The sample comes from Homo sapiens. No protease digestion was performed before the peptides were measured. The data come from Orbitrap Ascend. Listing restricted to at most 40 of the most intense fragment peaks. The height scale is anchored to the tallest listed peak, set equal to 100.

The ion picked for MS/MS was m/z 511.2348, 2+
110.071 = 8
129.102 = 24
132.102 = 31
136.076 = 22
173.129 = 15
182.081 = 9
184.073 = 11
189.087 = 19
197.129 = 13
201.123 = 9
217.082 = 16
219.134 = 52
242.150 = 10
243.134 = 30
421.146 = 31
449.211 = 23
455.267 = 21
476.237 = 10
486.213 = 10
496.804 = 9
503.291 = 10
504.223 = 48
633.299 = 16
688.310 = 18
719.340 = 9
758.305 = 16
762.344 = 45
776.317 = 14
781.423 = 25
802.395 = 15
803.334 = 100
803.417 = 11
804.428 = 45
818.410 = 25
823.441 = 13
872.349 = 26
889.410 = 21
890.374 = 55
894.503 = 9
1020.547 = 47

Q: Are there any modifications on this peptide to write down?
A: No modification to report.

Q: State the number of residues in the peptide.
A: 9 residues long.

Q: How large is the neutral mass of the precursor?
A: 1020.455 Da, found by subtracting 1.00728 from the m/z and multiplying the difference by 2.

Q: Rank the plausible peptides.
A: REMSPSDSL (near certain)

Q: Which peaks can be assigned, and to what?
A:
132.102 y1
201.123 y2-H2O
219.134 y2
486.213 b4-H2O
504.223 b4
688.310 b6
803.334 b7
872.349 b8-H2O
890.374 b8

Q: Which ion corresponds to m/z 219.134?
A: For m/z 219.134, the assignment is y2: the last 2 residues (SL), charge 1+.